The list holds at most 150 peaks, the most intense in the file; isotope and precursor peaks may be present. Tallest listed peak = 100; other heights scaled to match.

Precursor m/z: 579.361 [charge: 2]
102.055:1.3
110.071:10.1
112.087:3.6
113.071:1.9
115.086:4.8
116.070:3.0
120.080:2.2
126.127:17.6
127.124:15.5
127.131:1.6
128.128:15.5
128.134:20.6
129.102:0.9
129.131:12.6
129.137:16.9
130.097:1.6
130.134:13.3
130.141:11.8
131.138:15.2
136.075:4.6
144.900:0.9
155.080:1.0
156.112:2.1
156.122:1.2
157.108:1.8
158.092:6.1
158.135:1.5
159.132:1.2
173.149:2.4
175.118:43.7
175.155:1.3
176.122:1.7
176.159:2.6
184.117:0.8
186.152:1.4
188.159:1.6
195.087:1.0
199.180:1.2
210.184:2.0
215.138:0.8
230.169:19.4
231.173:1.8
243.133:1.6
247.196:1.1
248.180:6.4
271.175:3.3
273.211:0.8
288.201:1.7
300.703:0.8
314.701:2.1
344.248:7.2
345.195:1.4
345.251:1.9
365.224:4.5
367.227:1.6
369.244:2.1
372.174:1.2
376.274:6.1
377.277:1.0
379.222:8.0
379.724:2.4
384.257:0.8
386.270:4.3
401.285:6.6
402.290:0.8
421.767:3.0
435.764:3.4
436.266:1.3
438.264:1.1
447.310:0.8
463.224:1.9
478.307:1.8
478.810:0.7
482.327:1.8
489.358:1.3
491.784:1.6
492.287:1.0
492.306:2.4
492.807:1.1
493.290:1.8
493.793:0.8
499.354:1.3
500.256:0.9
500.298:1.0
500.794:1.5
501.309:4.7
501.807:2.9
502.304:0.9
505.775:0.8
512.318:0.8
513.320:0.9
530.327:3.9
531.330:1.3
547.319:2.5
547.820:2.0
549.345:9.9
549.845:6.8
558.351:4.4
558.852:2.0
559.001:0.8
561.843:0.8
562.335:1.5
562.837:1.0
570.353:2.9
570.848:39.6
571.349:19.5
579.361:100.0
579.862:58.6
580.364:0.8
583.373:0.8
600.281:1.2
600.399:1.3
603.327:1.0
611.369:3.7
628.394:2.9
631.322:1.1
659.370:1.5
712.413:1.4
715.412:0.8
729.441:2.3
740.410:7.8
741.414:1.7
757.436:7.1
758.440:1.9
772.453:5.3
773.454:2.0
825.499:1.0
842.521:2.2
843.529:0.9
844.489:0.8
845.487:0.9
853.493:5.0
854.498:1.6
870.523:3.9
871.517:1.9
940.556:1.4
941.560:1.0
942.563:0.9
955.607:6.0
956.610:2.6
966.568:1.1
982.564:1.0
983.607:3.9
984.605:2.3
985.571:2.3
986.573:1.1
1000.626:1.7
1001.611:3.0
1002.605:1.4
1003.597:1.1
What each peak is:
175.118 y1
288.201 y2
401.285 y3
530.327 y4
659.370 y5
772.453 y6
386.270 b1
499.354 b2
628.394 b3
757.436 b4
379.222 b4 2+
870.523 b5
435.764 b5 2+
983.607 b6
492.306 b6 2+
157.108 y1-H2O
158.092 y1-NH3
271.175 y2-NH3
384.257 y3-NH3
512.318 y4-H2O
482.327 b2-NH3
611.369 b3-NH3
740.410 b4-NH3
853.493 b5-NH3
600.399 a3
729.441 a4
842.521 a5
955.607 a6
570.353 p-H2O 2+
570.848 p-NH3 2+
579.361 p 2+
215.138 LE-CO internal
243.133 LE internal
372.174 LEE internal
102.055 immonium E
112.087 immonium R-NH3
230.169 cleaved tag
126.127 reporter ion
127.124 reporter ion
127.131 reporter ion
128.128 reporter ion
128.134 reporter ion
129.131 reporter ion
129.137 reporter ion
130.134 reporter ion
130.141 reporter ion
131.138 reporter ion
176.122 y1 M+1
231.173 cleaved tag M+1
379.724 b4 2+ M+1
402.290 y3 M+1
436.266 b5 2+ M+1
492.807 b6 2+ M+1
531.330 y4 M+1
571.349 p-NH3 2+ M+1
579.862 p 2+ M+1
580.364 p 2+ M+2
741.414 b4-NH3 M+1
758.440 b4 M+1
773.454 y6 M+1
843.529 a5 M+1
854.498 b5-NH3 M+1
956.610 a6 M+1
984.605 b6 M+1
Proposed peptide: (tmt)-RLEELLR
ID confidence: confident, 99%
Share of listed intensity explained: 76% | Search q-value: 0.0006 | Observed mass: 1156.707 Da | Stretches of unproven order: none

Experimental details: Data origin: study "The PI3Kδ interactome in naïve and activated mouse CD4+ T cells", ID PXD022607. The sample under study is from Mus musculus. Streptavidin pull-down of p110δ-AviTag or control from lysates; in-gel trypsin digestion; TMT10plex labelling; high-pH reversed-phase fractionation; nLC-MS/MS on Q Exactive Plus with HCD. The sample: material: CD4+ T cell blasts; extract: streptavidin affinity purification; mixed: p110δ-AviTag vs control pull-down, unstimulated vs TCR-stimulated. Cleavage enzyme: trypsin. Setup: Q Exactive Plus, HCD.